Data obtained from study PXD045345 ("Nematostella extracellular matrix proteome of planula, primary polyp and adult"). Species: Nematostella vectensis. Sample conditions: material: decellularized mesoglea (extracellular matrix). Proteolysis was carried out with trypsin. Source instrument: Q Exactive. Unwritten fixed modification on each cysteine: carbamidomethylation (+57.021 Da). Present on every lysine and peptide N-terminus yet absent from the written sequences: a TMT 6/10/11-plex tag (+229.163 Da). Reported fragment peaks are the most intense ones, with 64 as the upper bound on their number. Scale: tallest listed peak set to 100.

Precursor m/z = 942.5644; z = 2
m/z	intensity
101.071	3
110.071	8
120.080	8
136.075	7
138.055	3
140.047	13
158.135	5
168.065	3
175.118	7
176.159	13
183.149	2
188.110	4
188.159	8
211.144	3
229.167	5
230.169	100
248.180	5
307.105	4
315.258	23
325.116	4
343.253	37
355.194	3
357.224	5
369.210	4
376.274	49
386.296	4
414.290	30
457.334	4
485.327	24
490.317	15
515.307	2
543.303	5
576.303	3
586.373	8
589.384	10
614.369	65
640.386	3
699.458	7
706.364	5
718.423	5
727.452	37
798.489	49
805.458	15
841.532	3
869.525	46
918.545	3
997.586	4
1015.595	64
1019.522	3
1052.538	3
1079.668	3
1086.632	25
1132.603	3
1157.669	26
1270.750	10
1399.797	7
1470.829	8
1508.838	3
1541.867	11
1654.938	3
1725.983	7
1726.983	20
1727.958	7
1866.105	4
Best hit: IAAEIAAPLSQ[Deamidated]VNK
Conf.: 0.99
PTMs: deamidation on Q11
Formula: C79[13C]8H148N18[15N]2O25
Monoisotopic mass: 1883.1134 Da
Mass error: +0.5 ppm
Matched intensity: 80%
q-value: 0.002
Protein: Band 7 domain-containing protein (NEMVEDRAFT_v1g160746, A7RMZ4)
Residues: 366-379
Species: Nematostella vectensis
Observed mass: 1883.114 Da
Matched peaks: 183.149 -> internal PL-CO, 211.144 -> internal PL, 230.169 -> whole tag, 315.258 -> a1, 343.253 -> b1, 369.210 -> internal APLS, 376.274 -> y1, 386.296 -> a2, 414.290 -> b2, 457.334 -> a3, 485.327 -> b3, 490.317 -> y2, 586.373 -> a4, 589.384 -> y3, 614.369 -> b4, 699.458 -> a5, 718.423 -> y4, 727.452 -> b5, 798.489 -> b6, 805.458 -> y5, 841.532 -> a7, 869.525 -> b7, 918.545 -> y6, 997.586 -> y7-H2O, 1015.595 -> y7, 1079.668 -> b9, 1086.632 -> y8, 1157.669 -> y9, 1270.750 -> y10, 1399.797 -> y11, 1470.829 -> y12, 1508.838 -> b13, 1541.867 -> y13